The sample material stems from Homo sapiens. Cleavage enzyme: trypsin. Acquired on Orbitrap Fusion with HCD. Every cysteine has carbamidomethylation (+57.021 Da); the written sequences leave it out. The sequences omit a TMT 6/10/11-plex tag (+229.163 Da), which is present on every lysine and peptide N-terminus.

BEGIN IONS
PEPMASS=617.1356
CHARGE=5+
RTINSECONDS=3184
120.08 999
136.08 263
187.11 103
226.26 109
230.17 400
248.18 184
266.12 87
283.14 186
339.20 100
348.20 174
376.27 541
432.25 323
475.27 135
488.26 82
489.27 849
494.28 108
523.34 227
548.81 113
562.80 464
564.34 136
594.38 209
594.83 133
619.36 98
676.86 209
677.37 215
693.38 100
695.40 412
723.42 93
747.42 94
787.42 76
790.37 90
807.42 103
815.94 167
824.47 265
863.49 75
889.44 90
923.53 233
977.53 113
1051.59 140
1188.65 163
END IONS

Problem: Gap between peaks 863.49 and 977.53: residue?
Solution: Observed difference: 114.04. Matching residue: asparagine (N). Residue mass: 114.04.

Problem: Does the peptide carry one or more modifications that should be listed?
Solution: No reportable modification.

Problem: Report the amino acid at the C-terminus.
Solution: K, that is, lysine.

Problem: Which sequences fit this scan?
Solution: LHGGTPANFLDVGGGATVHQVTEAFK [high, 99%]

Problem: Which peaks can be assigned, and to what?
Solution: 120.08 [Imm-F], 230.17 [intact tag], 266.12 [internal HQ], 283.14 [internal PAN], 339.20 [b5-H2O(2+)], 348.20 [b5(2+)], 376.27 [y1], 432.25 [b7(2+)], 489.27 [b8(2+)], 523.34 [y2], 562.80 [b9(2+)], 594.38 [y3], 594.83 [y8(2+)], 676.86 [b11(2+)], 677.37 [b11(2+) isotope], 695.40 [b5], 723.42 [y4], 807.42 [y14-NH3(2+)], 815.94 [y14(2+)], 824.47 [y5], 863.49 [b7], 923.53 [y6], 977.53 [b8], 1051.59 [y7], 1188.65 [y8]